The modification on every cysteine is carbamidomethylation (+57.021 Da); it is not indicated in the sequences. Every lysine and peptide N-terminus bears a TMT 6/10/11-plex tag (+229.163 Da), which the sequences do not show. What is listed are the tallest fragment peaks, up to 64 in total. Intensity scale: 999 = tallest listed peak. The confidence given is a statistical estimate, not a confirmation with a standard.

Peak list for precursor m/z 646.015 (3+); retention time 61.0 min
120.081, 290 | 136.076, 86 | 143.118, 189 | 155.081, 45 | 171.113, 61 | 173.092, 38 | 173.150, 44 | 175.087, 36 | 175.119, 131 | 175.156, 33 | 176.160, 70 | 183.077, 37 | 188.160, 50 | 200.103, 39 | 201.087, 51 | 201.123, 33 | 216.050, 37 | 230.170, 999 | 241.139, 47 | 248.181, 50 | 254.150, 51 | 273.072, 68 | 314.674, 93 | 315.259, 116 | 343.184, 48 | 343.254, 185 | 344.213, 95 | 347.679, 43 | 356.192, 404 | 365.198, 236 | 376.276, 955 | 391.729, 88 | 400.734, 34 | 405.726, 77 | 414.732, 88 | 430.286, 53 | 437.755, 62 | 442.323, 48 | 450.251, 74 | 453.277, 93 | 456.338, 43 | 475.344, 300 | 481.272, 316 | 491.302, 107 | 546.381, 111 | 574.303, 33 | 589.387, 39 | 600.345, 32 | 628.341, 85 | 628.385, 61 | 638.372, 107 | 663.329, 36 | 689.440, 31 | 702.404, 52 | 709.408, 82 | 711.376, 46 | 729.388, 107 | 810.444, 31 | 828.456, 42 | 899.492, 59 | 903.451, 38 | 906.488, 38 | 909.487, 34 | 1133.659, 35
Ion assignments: 376.276 (y1 +K), 491.302 (y2 +D), 638.372 (y3 +F), 709.408 (y4 +A), 909.487 (y6 +AE), 344.213 (b1 +N), 481.272 (b2 +H), 241.139 (b2^2), 628.341 (b3 +F), 314.674 (b3^2), 729.388 (b4 +T), 365.198 (b4^2), 828.456 (b5 +V), 414.732 (b5^2), 899.492 (b6 +A), 450.251 (b6^2), 711.376 (b4-H2O), 356.192 (b4-H2O^2), 810.444 (b5-H2O), 405.726 (b5-H2O^2), 453.277 (a2), 600.345 (a3), 143.118 (internal VA-CO), 171.113 (internal VA), 173.092 (internal AE-CO), 183.077 (internal AE-H2O), 200.103 (internal AQ), 201.087 (internal AE), 201.123 (internal TV), 120.081 (imm. F), 230.170 (whole tag)
ID: NHFTVAQAEAFDK
Match confidence: 0.99
Theoretical neutral mass: 1935.0256 Da; Matched intensity: 69%; Residues whose order the peaks leave open: A8-E9

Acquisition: The sample is from Mus musculus. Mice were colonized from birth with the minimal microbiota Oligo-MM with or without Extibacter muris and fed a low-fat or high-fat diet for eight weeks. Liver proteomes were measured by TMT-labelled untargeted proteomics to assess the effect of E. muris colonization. The sample: material: liver. Protease used: trypsin. Measurements were performed with Q Exactive HF as the instrument.